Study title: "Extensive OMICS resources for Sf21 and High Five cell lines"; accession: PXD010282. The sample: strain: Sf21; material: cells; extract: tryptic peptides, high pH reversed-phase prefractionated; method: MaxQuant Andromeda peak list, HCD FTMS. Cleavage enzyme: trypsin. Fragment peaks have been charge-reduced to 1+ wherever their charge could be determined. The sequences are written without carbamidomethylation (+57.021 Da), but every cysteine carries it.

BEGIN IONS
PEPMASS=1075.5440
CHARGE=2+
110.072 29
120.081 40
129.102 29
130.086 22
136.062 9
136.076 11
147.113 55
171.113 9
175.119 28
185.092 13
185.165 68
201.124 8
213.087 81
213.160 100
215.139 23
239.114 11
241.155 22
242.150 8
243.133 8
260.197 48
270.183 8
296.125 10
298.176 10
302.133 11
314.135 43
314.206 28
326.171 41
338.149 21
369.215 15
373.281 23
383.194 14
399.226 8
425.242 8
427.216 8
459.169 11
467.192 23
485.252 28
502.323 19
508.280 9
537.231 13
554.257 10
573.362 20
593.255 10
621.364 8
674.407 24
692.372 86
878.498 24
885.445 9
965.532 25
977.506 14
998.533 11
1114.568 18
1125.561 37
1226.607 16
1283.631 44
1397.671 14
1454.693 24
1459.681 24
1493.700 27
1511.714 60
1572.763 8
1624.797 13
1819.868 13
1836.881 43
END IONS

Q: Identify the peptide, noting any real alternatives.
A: VLTPDLGGNGTCSGFTAEIIK
Certainty: confident, 99%

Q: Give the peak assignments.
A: imm. F at 120.081, y1-H2O at 129.102, y1-NH3 at 130.086, y1 at 147.113, internal-LG at 171.113, internal-PD-CO at 185.092, a2 at 185.165, internal-PD at 213.087, b2 at 213.160, internal-LT at 215.139, internal-EI at 243.133, y2 at 260.197, internal-TPD-H2O at 296.125, internal-TAE at 302.133, internal-TPD at 314.135, b3 at 314.206, internal-PDL at 326.171, y3 at 373.281, internal-PDLG at 383.194, internal-LTPD at 427.216, y4 at 502.323, b5-H2O at 508.280, internal-PDLGGN at 554.257, y5 at 573.362, b6-H2O at 621.364, y6 at 674.407, y8 at 878.498, y9 at 965.532, y10 at 1125.561, y11 at 1226.607, y12 at 1283.631, y13 at 1397.671, y14 at 1454.693, y15-H2O at 1493.700, y15 at 1511.714, y16 at 1624.797, y18-NH3 at 1819.868, y18 at 1836.881